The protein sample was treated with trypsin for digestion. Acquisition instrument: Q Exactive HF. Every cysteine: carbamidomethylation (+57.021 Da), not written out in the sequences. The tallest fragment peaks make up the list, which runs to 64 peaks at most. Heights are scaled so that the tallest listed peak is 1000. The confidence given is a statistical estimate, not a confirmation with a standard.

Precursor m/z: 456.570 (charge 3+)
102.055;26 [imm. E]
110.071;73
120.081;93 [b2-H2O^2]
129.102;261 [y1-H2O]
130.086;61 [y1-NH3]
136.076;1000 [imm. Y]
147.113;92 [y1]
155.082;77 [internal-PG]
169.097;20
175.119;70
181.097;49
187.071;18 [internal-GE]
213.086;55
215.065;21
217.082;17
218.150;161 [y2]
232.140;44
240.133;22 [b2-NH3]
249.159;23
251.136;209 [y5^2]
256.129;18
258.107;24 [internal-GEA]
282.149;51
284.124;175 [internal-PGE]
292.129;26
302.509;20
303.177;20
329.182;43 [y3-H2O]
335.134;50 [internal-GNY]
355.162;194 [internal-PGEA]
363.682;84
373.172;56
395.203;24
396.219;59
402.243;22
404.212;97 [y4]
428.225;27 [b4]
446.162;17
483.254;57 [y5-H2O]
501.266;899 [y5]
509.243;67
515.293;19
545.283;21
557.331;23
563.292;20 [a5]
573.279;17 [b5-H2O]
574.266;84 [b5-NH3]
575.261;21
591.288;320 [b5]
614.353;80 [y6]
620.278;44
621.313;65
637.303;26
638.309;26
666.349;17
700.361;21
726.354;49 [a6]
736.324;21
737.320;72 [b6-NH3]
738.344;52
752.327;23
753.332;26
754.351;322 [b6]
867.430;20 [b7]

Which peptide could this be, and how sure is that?
KQGNYYIPGEAK
Estimated confidence: near certain, 99%
Another precursor seems to contribute: FKAPAPDQNYGR (3+, m/z 455.23): y1 175.12, y2 232.14, y3 395.20, y4 509.24, y5 637.30, y6 752.33